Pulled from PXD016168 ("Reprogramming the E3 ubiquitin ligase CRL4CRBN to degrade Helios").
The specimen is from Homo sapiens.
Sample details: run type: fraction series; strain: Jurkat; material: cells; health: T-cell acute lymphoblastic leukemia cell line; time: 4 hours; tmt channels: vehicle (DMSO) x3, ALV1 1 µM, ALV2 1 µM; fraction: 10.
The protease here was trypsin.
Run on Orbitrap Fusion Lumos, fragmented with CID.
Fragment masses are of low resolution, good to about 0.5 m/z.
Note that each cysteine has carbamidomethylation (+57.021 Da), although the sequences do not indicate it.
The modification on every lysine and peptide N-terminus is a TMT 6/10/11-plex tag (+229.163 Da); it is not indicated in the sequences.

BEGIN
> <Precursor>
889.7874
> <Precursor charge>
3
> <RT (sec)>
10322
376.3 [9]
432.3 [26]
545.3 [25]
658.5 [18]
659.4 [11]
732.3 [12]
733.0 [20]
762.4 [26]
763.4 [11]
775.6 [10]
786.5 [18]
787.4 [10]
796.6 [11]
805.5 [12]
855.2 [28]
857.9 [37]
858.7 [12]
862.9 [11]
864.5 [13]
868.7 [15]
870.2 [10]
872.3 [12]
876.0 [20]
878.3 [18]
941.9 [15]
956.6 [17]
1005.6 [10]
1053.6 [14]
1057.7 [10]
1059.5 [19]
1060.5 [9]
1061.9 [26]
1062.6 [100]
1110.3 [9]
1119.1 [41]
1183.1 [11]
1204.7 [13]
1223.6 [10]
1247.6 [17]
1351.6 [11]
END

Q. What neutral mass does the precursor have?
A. Computed: 2666.340 Da. Method: (m/z − 1.00728) × 3.

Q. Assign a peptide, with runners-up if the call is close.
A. {"NTSTEPAEYQLM[+15.9949]TGLQILQER": "99%"}

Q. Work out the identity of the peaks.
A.
1119.1,b18 2+
762.4,b5
432.3,y3
545.3,y4
876.0,b14-H2O 2+
1059.5,b8
786.5,y6
658.5,y5
956.6,y8
1204.7,y10
732.3,b11 2+
763.4,b5 isotope
1005.6,b16 2+
787.4,y6 isotope
1057.7,y9
1060.5,b8 isotope

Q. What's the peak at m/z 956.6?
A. The signal at m/z 956.6 is annotated y8: the last 8 residues (GLQILQER), charge 1+.

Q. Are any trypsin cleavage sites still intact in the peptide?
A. None were missed.

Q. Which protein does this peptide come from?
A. Translation initiation factor IF-3, mitochondrial (MTIF3, Q9H2K0), residues 120 to 140.